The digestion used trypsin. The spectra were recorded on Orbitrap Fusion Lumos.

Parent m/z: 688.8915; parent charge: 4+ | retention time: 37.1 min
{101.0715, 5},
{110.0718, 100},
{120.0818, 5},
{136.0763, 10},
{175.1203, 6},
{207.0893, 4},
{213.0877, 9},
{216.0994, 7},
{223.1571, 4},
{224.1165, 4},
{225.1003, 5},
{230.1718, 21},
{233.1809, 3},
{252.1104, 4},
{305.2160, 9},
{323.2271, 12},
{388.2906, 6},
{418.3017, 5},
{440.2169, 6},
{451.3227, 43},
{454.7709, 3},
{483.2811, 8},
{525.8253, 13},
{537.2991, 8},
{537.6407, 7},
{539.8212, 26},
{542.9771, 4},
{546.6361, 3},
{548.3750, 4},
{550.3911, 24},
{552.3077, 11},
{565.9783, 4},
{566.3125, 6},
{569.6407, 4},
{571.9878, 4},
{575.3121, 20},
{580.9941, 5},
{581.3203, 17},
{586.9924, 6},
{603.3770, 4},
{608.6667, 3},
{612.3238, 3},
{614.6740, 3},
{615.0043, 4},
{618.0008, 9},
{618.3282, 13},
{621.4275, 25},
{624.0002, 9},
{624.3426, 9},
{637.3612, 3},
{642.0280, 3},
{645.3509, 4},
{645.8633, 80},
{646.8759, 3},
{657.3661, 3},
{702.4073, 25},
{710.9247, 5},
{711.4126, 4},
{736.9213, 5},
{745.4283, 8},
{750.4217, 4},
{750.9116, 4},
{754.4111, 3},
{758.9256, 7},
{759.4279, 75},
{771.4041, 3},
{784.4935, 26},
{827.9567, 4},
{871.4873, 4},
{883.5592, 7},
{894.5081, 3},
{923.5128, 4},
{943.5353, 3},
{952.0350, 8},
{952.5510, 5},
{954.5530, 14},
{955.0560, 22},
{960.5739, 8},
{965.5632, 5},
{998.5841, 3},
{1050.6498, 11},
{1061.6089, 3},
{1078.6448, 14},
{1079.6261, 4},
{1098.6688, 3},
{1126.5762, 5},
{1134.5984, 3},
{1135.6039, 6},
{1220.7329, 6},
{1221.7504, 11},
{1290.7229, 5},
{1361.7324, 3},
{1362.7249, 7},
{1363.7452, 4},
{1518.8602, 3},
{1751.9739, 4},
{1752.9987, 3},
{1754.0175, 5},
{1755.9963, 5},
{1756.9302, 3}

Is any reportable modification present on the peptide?
Yes, it is modified: a TMTpro tag on the N-terminus and a TMTpro tag on K19.

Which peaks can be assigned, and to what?
451.32 y1+, 550.39 y2+, 621.43 y3+, 784.49 y4+, 883.56 y5+, 894.51 y13++, 454.77 b5++, 965.56 b6+, 483.28 b6++, 1078.64 b7+, 539.82 b7++, 1290.72 b9+, 645.86 b9++, 702.41 b10++, 759.43 b11++, 827.96 b12++, 552.31 b12+++, 581.32 b13+++, 624.00 b14+++, 1061.61 b7-NH3+, 750.42 b11-H2O++, 750.91 b11-NH3++, 1050.65 a7+, 207.09 HS-H2O internal, 213.09 PD internal, 216.10 SQ internal, 224.12 NH-CO internal, 225.10 HS internal, 252.11 NH internal, 440.22 PDLN internal, 101.07 immonium Q, 110.07 immonium H, 120.08 immonium F, 136.08 immonium Y, 305.22 cleaved tag

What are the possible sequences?
[TMTpro]-RFTAQGLPDLNHSQVYAVK[TMTpro]
Reliability: very strong
Competing matches: none